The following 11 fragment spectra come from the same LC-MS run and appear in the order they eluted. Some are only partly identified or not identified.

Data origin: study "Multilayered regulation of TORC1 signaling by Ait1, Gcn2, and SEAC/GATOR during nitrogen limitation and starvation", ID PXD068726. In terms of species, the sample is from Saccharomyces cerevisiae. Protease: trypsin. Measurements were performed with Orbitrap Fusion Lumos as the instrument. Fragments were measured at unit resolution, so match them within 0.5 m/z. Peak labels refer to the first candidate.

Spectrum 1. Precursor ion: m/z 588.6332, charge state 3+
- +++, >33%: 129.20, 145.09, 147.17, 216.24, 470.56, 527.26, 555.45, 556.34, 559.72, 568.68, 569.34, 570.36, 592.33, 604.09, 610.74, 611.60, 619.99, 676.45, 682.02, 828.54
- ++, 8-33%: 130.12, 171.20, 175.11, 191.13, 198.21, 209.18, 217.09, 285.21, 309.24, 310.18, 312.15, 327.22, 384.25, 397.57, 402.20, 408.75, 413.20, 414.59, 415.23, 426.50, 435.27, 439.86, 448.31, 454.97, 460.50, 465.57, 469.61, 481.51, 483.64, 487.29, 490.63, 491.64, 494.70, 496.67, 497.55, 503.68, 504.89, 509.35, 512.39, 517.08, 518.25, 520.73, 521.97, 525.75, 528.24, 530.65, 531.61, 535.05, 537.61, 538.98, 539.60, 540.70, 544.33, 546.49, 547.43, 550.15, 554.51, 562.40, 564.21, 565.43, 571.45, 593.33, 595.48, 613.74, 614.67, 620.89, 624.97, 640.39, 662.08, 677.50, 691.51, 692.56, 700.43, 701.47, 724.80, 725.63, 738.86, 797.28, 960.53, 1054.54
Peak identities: 129.20 (y1-H2O); 145.09 (b2); 147.17 (y1); 216.24 (b3); 285.21 (b4-H2O); 384.25 (b5-H2O); 402.20 (b5); 512.39 (b6-H2O); 527.26 (y10^2+); 559.72 (y16^3+); 592.33 (y6); 593.33 (y6 13C); 682.02 (y12^2+); 691.51 (y7); 692.56 (y7 13C); 828.54 (y8)
Putative IDs:
#1 SGASVKT(+79.97)PQHVTGSVTK - highly likely, 95%
Calculated monoisotopic mass: 1762.8615 Da
From protein: Eukaryotic initiation factor 4F subunit p130 (TIF4632, P39936)
Species: Saccharomyces cerevisiae
Order taken from the database: S4-V5, K6-T7, P8-Q9, T12-T16

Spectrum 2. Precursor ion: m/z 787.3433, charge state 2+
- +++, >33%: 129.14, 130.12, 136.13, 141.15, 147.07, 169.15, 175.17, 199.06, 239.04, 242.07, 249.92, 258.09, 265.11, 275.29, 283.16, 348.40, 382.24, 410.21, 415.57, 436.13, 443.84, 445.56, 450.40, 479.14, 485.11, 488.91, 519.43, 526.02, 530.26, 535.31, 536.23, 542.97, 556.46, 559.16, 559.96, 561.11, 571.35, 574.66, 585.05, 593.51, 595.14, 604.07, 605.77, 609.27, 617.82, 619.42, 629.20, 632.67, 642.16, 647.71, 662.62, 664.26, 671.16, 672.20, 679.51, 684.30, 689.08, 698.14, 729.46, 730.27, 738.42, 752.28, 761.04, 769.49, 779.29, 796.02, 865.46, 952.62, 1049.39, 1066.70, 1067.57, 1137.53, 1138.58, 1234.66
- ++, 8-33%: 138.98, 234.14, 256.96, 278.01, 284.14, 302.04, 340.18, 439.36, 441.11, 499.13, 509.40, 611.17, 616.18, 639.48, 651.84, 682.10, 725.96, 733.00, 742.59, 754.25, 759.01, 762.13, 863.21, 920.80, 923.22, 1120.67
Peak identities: 129.14 (y1-H2O); 141.15 (b2-H3PO4); 147.07 (y1); 239.04 (b2); 242.07 (b3-H3PO4); 275.29 (y2); 340.18 (b3); 410.21 (b5-H3PO4); 536.23 (y4); 617.82 (y12^2+); 664.26 (y6); 738.42 (precursor-H3PO4^2+); 865.46 (y8); 1137.53 (y11); 1138.58 (y11 13C); 1234.66 (y12)
Putative IDs:
#1 S(+79.97)ATPANSSNGANFQK - more likely than not, 80%
#2 SAT(+79.97)PANSSNGANFQK - less likely, 15%
Same sequence; the site is what is uncertain.
From protein: ADP-ribosylation factor GTPase-activating protein GCS1 (GCS1, P35197)
Species: Saccharomyces cerevisiae

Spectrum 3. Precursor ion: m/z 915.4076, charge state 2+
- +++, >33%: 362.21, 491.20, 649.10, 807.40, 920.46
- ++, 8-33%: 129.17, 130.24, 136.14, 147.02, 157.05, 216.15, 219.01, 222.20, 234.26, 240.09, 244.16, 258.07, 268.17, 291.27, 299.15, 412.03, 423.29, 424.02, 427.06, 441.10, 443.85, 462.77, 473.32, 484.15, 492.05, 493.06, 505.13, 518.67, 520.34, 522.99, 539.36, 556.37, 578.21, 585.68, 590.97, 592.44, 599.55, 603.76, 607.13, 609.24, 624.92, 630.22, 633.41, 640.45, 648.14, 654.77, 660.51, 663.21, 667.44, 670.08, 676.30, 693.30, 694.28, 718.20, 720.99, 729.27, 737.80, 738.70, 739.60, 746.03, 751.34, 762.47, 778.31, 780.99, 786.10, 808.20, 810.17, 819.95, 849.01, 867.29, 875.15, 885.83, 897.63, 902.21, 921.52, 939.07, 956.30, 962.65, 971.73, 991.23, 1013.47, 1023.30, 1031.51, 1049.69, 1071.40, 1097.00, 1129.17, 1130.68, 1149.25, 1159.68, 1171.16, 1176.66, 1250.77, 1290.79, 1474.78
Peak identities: 147.02 (y1); 157.05 (b2-H3PO4); 216.15 (y2-H2O); 234.26 (y2); 258.07 (b3-H3PO4); 291.27 (y3); 362.21 (y4); 491.20 (y5); 492.05 (y5 13C); 592.44 (y6); 676.30 (y7-NH3); 693.30 (y7); 807.40 (y8); 920.46 (y9); 921.52 (y9 13C); 1031.51 (y10-NH3); 1176.66 (y11); 1290.79 (y12); 1474.78 (y14)
Putative IDs:
#1 SS(+79.97)TPSNQQLNTTEAGSK - less likely, 35%
#2 S(+79.97)STPSNQQLNTTEAGSK - less likely, 30%
#3 SST(+79.97)PSNQQLNTTEAGSK - less likely, 25%
#4 SSTPS(+79.97)NQQLNTTEAGSK - less likely, 5%
Same sequence; the site is what is uncertain.
From protein: Membrane-anchored lipid-binding protein LAM4 (LAM4, P38800)
Species: Saccharomyces cerevisiae

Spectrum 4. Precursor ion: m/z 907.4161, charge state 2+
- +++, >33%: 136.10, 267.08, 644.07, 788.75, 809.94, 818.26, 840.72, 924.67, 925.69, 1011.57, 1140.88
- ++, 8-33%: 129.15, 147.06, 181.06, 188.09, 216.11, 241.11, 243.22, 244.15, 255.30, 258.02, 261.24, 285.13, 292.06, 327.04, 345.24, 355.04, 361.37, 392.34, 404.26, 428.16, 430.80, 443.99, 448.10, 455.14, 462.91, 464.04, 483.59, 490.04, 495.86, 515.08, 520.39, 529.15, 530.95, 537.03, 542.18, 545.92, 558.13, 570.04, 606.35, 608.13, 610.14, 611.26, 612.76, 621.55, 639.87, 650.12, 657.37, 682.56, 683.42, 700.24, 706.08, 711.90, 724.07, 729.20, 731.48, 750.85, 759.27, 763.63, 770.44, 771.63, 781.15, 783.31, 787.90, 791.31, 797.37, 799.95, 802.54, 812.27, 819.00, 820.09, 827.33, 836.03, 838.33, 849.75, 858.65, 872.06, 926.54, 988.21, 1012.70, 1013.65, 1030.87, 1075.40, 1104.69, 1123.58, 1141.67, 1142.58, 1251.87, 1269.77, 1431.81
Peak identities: 129.15 (y1-H2O); 136.10 (imm Y); 147.06 (y1); 188.09 (a2); 216.11 (b2); 285.13 (b3-H3PO4); 355.04 (a3); 448.10 (b4-H3PO4); 462.91 (y8^2+); 529.15 (b4-NH3 or y4); 545.92 (b4); 657.37 (y5); 770.44 (y6); 799.95 (y13^2+); 827.33 (y7); 858.65 (precursor-H3PO4^2+); 924.67 (y8); 925.69 (y8 13C); 1011.57 (y9); 1012.70 (y9 13C); 1123.58 (y10-NH3); 1140.88 (y10); 1431.81 (y12)
Putative IDs:
#1 NTS(+79.97)YQESPGLQERPK - highly likely, 95%
Calculated monoisotopic mass: 1812.8044 Da
From protein: Chaotic nuclear migration protein 67 (CNM67, P53865)
Species: Saccharomyces cerevisiae
Order taken from the database: N1-T2, Q11-P14

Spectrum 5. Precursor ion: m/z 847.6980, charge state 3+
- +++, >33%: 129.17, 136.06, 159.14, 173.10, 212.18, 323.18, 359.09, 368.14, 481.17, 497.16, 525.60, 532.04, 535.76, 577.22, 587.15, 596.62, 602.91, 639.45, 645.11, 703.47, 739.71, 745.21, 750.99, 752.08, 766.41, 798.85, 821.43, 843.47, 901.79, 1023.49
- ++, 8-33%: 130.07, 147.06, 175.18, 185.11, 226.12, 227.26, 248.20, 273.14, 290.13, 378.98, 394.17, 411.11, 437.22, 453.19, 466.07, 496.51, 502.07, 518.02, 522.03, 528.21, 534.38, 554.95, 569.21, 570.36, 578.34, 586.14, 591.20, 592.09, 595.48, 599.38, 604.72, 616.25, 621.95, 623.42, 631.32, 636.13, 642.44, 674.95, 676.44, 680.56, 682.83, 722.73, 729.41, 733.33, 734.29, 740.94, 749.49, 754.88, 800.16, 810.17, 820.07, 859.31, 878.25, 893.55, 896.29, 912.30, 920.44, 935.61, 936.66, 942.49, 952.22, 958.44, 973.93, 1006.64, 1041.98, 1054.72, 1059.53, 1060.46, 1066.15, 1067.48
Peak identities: 147.06 (y1); 248.20 (y2); 290.13 (b5^2+); 368.14 (b4-H3PO4); 466.07 (b4); 577.22 (y5); 636.13 (b6); 733.33 (b7-H2O); 734.29 (b7-NH3); 749.49 (b15-H3PO4^2+); 754.88 (b14^2+); 798.85 (b15^2+); 859.31 (y7); 896.29 (y16^2+); 1023.49 (b10-H3PO4)
Putative IDs:
#1 KGS(+79.97)IIGDNQQTTANSSDS(+79.97)PTMTK - more likely than not, 80%
#2 KGS(+79.97)IIGDNQQT(+79.97)TANSSDSPTMTK - less likely, 5%
Same sequence; the site is what is uncertain.
From protein: Serine/threonine-protein kinase RIM15 (RIM15, P43565)
Species: Saccharomyces cerevisiae

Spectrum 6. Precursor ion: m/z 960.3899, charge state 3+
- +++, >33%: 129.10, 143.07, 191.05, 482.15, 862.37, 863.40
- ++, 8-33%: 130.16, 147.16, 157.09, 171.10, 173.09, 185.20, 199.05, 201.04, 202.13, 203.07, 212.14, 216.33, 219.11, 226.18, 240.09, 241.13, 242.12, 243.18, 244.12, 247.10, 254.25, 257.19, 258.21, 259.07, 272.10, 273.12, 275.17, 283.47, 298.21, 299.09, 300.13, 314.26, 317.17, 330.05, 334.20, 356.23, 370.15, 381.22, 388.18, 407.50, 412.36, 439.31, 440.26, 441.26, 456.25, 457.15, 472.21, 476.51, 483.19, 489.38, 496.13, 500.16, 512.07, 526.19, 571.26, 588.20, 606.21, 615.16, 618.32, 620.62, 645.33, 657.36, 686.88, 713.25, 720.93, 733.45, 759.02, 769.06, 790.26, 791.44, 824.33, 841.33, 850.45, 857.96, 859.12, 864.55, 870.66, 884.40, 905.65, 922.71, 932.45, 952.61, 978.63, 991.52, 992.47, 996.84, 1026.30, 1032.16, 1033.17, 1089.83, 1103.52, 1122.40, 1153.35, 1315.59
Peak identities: 129.10 (y1-H2O); 147.16 (y1); 191.05 (a2); 201.04 (b2-H2O); 219.11 (b2); 257.19 (y2-H2O); 275.17 (y2); 334.20 (b3); 388.18 (y3); 489.38 (y4); 588.20 (b6-H2O); 606.21 (b6); 618.32 (y5); 733.45 (y6); 790.26 (b8); 862.37 (y7); 991.52 (y8)
Putative IDs:
#1 SMDSNAIAEEQDS(+79.97)DDAEEEDETLKK - highly likely, 95%
Calculated monoisotopic mass: 2878.1223 Da
From protein: Serine/threonine-protein kinase ATG1 (ATG1, P53104)
Species: Saccharomyces cerevisiae
Order taken from the database: S1-M2, S4-A6, I7-A8, E9-E17

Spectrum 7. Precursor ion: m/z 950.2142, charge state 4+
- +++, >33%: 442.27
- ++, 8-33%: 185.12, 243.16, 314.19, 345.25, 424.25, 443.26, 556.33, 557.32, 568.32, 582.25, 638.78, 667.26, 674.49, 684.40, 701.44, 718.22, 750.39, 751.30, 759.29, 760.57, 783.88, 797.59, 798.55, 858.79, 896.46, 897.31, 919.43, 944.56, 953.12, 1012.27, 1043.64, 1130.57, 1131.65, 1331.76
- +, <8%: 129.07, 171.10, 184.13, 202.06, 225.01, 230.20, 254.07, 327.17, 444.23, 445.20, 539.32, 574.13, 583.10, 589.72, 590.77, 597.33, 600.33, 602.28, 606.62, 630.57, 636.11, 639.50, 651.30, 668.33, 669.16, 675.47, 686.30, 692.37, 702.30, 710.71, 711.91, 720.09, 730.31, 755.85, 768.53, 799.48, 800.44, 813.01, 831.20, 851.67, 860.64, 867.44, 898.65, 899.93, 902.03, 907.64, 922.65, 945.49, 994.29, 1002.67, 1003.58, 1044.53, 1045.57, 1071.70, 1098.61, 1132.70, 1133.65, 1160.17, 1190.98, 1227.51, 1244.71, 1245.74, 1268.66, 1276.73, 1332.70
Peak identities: 327.17 (y3-H2O); 345.25 (y3); 424.25 (y4-H2O); 442.27 (y4); 443.26 (y4 13C); 539.32 (y5-NH3); 556.33 (y5); 557.32 (y5 13C); 582.25 (b10^2+); 589.72 (b11-H3PO4^2+); 638.78 (b11^2+); 667.26 (y6-NH3); 668.33 (y6-NH3 13C); 674.49 (b12^2+); 684.40 (y6); 797.59 (y7); 798.55 (y7 13C); 867.44 (b16^2+); 896.46 (y8); 897.31 (y8 13C); 1012.27 (b19^2+); 1043.64 (y9); 1044.53 (y9 13C); 1130.57 (y10); 1131.65 (y10 13C); 1244.71 (y11); 1276.73 (b11); 1331.76 (y12); 1332.70 (y12 13C)
Putative IDs:
#1 KTS(+79.97)NSNLNSHLASTPTTSTNQTTSNSFVLQNPPTK - about even, 40%
#2 KTSNS(+79.97)NLNSHLASTPTTSTNQTTSNSFVLQNPPTK - less likely, 35%
#3 KT(+79.97)SNSNLNSHLASTPTTSTNQTTSNSFVLQNPPTK - less likely, 20%
#4 KTSNSNLNS(+79.97)HLASTPTTSTNQTTSNSFVLQNPPTK - less likely, 5%
Same sequence; the site is what is uncertain.
From protein: Zinc-regulated protein 8 (ZRG8, P40021)
Species: Saccharomyces cerevisiae

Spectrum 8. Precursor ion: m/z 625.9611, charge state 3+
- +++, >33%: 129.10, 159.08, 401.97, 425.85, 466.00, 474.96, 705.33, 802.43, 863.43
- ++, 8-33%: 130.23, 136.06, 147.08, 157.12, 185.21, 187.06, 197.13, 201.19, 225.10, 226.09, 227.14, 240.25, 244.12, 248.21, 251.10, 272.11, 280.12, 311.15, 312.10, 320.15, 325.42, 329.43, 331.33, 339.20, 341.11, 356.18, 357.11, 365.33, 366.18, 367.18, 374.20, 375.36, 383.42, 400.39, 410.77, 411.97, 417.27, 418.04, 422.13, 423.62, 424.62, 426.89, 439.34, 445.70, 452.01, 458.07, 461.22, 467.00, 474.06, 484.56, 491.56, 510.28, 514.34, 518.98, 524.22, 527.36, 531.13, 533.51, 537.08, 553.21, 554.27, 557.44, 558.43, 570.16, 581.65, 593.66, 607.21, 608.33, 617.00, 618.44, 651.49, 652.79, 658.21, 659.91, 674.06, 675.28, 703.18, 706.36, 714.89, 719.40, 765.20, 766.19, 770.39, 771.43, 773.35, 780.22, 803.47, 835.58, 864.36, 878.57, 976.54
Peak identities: 129.10 (y1-H2O); 147.08 (y1); 225.10 (b2-NH3); 226.09 (y2-H2O); 244.12 (y2); 339.20 (b3-NH3); 356.18 (b3); 401.97 (y8^2+); 705.33 (y7); 706.36 (y7 13C); 773.35 (b13^2+); 780.22 (b6); 802.43 (y8); 803.47 (y8 13C); 863.43 (b7-H3PO4); 864.36 (b7-H3PO4 13C)
Putative IDs:
#1 KINT(+79.97)NET(+79.97)LPSSLSSPK - almost certain, 99%
Calculated monoisotopic mass: 1874.8428 Da
From protein: Serine/threonine-protein kinase YPK2/YKR2 (YPK2, P18961)
Species: Saccharomyces cerevisiae
Order taken from the database: K1-N3, T4-E6, T7-L8, S10-S13

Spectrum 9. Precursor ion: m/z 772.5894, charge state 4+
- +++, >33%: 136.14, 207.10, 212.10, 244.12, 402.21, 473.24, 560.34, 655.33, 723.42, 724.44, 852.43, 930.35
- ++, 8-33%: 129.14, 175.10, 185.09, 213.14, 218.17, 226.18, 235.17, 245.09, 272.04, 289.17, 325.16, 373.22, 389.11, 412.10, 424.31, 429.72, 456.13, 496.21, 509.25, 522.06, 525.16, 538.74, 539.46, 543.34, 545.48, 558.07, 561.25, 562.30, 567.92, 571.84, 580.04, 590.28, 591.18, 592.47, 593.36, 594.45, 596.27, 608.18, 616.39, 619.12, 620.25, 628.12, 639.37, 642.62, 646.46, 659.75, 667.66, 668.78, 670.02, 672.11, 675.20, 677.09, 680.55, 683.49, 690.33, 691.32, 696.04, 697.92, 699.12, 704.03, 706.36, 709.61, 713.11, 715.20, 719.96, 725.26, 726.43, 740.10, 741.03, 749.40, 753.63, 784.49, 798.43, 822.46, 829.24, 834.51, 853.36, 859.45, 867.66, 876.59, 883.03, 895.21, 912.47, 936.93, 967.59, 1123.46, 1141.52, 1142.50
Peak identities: 136.14 (imm Y); 175.10 (y1); 244.12 (b4^2+); 289.17 (y2); 373.22 (b3); 402.21 (y3); 473.24 (y4); 543.34 (y5-NH3); 560.34 (y5); 561.25 (y5 13C); 706.36 (y6-NH3); 723.42 (y6); 798.43 (b14^2+); 852.43 (y7); 853.36 (y7 13C); 930.35 (b8); 967.59 (y8); 1123.46 (b10-H2O); 1141.52 (b10); 1142.50 (b10 13C)
Putative IDs:
#1 EENNKDEAPNLVIENES(+79.97)DDEYSALNR - almost certain, 99%
Calculated monoisotopic mass: 3086.2990 Da
From protein: Multiple RNA-binding domain-containing protein 1 (MRD1, Q06106)
Species: Saccharomyces cerevisiae
Order taken from the database: E1-N3, K5-A8, P9-N10, L11-E14, N15-D18

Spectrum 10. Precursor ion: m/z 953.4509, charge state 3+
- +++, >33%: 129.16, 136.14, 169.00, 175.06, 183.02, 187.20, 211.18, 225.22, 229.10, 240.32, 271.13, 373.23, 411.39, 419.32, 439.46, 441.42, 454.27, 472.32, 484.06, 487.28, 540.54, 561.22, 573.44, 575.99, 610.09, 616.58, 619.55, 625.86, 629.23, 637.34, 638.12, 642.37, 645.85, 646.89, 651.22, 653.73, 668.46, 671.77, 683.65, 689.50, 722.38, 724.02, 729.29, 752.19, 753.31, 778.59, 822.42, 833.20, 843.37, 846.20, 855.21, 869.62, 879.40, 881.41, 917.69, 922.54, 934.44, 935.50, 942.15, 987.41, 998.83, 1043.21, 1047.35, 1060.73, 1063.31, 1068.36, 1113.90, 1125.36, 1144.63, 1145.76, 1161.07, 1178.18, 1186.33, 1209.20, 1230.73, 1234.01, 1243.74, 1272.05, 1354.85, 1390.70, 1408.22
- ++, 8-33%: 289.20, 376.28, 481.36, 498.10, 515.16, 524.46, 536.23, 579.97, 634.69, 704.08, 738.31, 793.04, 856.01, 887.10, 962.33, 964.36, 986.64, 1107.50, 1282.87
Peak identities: 129.16 (a1); 136.14 (imm Y); 175.06 (y1); 515.16 (y10-H2O^2+); 561.22 (y5); 822.42 (b6); 934.44 (y9); 1047.35 (y10); 1144.63 (y11); 1145.76 (y11 13C); 1354.85 (y13)
Putative IDs:
#1 RTYS(+79.97)FSSS(+79.97)VSGNAPLPLASQSSLVSR - less likely, 15%
#2 RTYS(+79.97)FSS(+79.97)SVSGNAPLPLASQSSLVSR - less likely, 10%
#3 RTYS(+79.97)FSSSVS(+79.97)GNAPLPLASQSSLVSR - less likely, 10%
#4 RT(+79.97)YSFSSS(+79.97)VSGNAPLPLASQSSLVSR - less likely, 10%
Same sequence; the site is what is uncertain.

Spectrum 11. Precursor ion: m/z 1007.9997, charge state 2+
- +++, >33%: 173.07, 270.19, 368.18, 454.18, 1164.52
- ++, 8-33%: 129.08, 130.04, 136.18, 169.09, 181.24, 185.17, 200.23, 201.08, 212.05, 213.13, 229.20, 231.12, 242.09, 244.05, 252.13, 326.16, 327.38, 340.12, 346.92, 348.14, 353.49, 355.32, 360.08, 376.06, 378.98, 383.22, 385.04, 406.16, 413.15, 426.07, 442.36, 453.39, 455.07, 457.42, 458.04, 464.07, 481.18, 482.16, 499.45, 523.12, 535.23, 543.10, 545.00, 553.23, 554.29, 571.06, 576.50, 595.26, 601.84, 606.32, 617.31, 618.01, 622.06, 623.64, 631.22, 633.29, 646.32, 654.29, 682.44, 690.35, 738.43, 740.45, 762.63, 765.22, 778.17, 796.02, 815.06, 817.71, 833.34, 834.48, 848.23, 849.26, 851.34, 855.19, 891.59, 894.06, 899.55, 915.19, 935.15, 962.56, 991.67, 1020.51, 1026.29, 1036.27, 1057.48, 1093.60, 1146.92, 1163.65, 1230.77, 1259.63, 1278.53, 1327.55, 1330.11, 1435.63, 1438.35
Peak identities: 270.19 (b3-H3PO4); 346.92 (y3); 368.18 (b3); 383.22 (b4-H3PO4); 481.18 (b4); 482.16 (b5-H3PO4); 553.23 (b6-H3PO4); 690.35 (y6); 848.23 (y8); 849.26 (y8 13C); 851.34 (b9-H3PO4); 1020.51 (b10); 1435.63 (y14)
Putative IDs:
#1 S(+79.97)SLLVASNPAFASDVELSK - about even, 60%
#2 SS(+79.97)LLVASNPAFASDVELSK - about even, 40%
Same sequence; the site is what is uncertain.
From protein: Vacuolar segregation protein 7 (VAC7, P53950)
Species: Saccharomyces cerevisiae